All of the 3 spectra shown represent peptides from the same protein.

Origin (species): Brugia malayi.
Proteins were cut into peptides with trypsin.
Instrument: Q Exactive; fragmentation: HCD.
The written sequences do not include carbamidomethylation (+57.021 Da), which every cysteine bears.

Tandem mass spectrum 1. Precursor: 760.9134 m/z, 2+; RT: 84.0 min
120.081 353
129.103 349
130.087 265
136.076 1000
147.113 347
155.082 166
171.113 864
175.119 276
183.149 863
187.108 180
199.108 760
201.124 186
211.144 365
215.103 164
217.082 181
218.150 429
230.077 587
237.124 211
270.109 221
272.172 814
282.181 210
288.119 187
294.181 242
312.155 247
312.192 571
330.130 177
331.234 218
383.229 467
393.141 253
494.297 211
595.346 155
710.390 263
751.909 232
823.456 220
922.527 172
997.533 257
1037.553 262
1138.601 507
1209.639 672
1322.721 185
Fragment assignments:
* 129.103 = y1-18
* 130.087 = y1-17
* 136.076 = imm. Y
* 147.113 = y1
* 171.113 = a2
* 183.149 = internal-PI-28
* 187.108 = internal-DV-28
* 199.108 = b2
* 201.124 = y2-17
* 211.144 = internal-PI
* 215.103 = internal-DV
* 217.082 = internal-TD
* 218.150 = y2
* 270.109 = internal-ATD-18
* 282.181 = internal-PIA
* 288.119 = internal-ATD
* 294.181 = b3-18
* 312.192 = b3
* 330.130 = internal-DVD
* 331.234 = y3
* 383.229 = b4
* 494.297 = y4
* 595.346 = y5
* 710.390 = y13^2+
* 751.909 = p-18^2+
* 823.456 = y7
* 922.527 = y8
* 1037.553 = y9
* 1138.601 = y10
* 1209.639 = y11
* 1322.721 = y12
First choice: TPIATDVDLTYLAK
How sure: 0.99

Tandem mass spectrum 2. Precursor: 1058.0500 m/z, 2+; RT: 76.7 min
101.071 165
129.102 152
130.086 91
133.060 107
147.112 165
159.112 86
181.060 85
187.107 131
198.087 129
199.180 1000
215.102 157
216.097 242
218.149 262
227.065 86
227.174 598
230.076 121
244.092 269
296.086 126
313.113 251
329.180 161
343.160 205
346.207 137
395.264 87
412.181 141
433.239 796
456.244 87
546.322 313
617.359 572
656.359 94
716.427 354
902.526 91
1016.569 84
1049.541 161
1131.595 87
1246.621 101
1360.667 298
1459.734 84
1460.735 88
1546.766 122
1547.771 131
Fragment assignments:
* 101.071 = imm. Q
* 129.102 = y1-18
* 130.086 = y1-17
* 147.112 = y1
* 159.112 = internal-SV-28
* 187.107 = internal-SV
* 198.087 = internal-QS-18
* 199.180 = a2
* 215.102 = internal-VD
* 216.097 = internal-QS
* 218.149 = y2
* 227.174 = b2
* 230.076 = internal-ND
* 244.092 = internal-DQ
* 329.180 = y3-17
* 343.160 = internal-VDQ
* 346.207 = y3
* 433.239 = y4
* 456.244 = internal-IVDQ
* 546.322 = y5
* 617.359 = y6
* 656.359 = b6
* 716.427 = y7
* 902.526 = y9
* 1016.569 = y10
* 1049.541 = p-17^2+
* 1131.595 = y11
* 1246.621 = y12
* 1360.667 = y13
* 1459.734 = y14
* 1460.735 = y14 13C
* 1546.766 = y15
* 1547.771 = y15 13C
First choice: LIVDQSVNDDNSVVALSQAK
How sure: 0.99

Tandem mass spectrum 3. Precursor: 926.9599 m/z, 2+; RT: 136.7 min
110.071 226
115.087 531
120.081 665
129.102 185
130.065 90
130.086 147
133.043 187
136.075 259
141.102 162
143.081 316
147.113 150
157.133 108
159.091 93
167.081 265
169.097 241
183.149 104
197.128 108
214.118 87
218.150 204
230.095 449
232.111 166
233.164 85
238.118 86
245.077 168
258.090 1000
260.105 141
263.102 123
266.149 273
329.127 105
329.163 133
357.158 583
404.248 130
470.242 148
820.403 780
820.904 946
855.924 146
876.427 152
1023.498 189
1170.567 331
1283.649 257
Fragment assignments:
* 115.087 = a2
* 120.081 = imm. F
* 129.102 = y1-18
* 130.086 = y1-17
* 133.043 = imm. C(cam)
* 143.081 = b2
* 147.113 = y1
* 214.118 = b3
* 218.150 = y2
* 329.127 = internal-APC
* 357.158 = internal-PCV
* 404.248 = y4
* 470.242 = internal-PCVL
* 820.403 = y14^2+
* 820.904 = y14^2+ 13C
* 855.924 = y15^2+
* 876.427 = y8
* 1023.498 = y9
* 1170.567 = y10
* 1283.649 = y11
First choice: AAAPCVLFFDELDSVAK
How sure: 0.99

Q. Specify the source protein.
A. vesicle-fusing ATPase (Bm1994, A0A0J9XXY9).

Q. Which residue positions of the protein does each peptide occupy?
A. LIVDQSVNDDNSVVALSQAK (32-51), AAAPCVLFFDELDSVAK (574-590), TPIATDVDLTYLAK (670-683).

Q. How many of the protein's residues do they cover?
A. 51/812 residues (6%).